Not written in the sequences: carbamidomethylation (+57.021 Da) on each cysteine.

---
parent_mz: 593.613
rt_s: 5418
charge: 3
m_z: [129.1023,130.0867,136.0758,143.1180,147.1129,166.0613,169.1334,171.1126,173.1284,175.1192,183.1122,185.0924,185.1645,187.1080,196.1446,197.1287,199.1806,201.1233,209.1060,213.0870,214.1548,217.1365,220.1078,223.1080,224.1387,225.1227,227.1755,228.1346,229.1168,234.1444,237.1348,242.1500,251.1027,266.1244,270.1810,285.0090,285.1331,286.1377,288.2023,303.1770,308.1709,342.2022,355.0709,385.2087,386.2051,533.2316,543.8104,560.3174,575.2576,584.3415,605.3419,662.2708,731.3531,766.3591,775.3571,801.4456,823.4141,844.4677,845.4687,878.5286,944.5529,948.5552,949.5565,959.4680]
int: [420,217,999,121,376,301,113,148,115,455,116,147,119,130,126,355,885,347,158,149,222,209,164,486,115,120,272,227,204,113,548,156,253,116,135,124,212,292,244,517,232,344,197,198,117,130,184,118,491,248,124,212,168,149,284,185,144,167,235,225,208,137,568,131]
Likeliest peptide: QIEDLNYQLEDDQR
Probability: 45%
Alternative assignments: QLEDLNYQLEDDQR (45%)
I/L variants: identical fragment masses.
Precursor neutral mass: 1777.817 Da
Assigned peaks, taking the likeliest candidate:
175.1192 y1+
303.1770 y2+
533.2316 y4+
662.2708 y5+
775.3571 y6+
242.1500 b2+
224.1387 b2-H2O+
225.1227 b2-NH3+
214.1548 a2+
136.0758 immonium Y

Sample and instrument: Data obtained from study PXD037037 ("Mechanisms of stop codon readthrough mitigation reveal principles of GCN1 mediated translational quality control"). Species in the dataset: Caenorhabditis elegans and Homo sapiens. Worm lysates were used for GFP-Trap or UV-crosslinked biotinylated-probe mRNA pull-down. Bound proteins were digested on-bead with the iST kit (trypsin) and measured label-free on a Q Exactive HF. Proteins were cut into peptides with trypsin. MS instrument: Q Exactive HF | fragmentation: HCD.